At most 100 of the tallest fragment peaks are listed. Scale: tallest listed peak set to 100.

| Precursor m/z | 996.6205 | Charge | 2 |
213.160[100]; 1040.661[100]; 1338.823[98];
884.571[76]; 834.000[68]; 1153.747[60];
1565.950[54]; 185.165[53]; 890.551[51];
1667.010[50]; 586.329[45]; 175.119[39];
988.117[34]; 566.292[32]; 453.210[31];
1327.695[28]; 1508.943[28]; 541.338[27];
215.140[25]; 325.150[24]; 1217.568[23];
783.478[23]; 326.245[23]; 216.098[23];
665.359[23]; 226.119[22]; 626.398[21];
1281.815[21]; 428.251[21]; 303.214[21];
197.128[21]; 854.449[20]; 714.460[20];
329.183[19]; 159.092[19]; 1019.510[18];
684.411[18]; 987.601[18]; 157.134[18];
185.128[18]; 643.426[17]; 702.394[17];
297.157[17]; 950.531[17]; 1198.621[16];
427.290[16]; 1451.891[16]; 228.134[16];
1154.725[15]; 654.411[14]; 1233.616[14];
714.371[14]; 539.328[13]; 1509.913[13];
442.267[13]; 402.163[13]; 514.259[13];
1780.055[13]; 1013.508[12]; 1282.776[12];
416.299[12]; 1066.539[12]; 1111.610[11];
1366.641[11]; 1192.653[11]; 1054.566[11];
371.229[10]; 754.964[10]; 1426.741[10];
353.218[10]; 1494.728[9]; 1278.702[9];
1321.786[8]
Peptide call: VLITGGLGQLGVGLANLLRK
Chance of being right: 99%
Other contenders: none close
PTMs: none
Elemental formula: C90H162N26O24
Share of listed intensity explained: 64%
Cleavages seen: 14 of 19
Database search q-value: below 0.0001
From protein: L-threonine 3-dehydrogenase, mitochondrial (Tdh, Q8K3F7)
Position in protein: 58-77
Order taken from the database: V1-L2, G11-V12, G13-L14, N16-L17, R19-K20
Peaks accounted for:
303.214 y2 +RK
416.299 y3 +L
643.426 y5 +NL
714.460 y6 +A
884.571 y8 +GL
1040.661 y10 +GV
1153.747 y11 +L
1281.815 y12 +Q
1338.823 y13 +G
1451.891 y14 +L
1508.943 y15 +G
754.964 y15++
1565.950 y16 +G
783.478 y16++
1667.010 y17 +T
834.000 y17++
1780.055 y18 +I
890.551 y18++
213.160 b2 +VL
326.245 b3 +I
427.290 b4 +T
541.338 b6 +GG
654.411 b7 +L
626.398 y5-NH3
1321.786 y13-NH3
185.165 a2
987.601 precursor-H2O++
988.117 precursor-NH3++
157.134 int LA-CO
185.128 int LA
197.128 int IT-H2O
215.140 int IT
216.098 int TGG
228.134 int NL
329.183 int ITGG

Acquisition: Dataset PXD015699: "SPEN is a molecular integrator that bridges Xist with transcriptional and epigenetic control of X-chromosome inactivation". Species sampled: Mus musculus. Recorded for this sample: material: nuclear extract; extract: GFP-trap immunoprecipitate. Digestion of the proteins employed trypsin. Mass spectrometer Q Exactive HF-X, fragmentation HCD.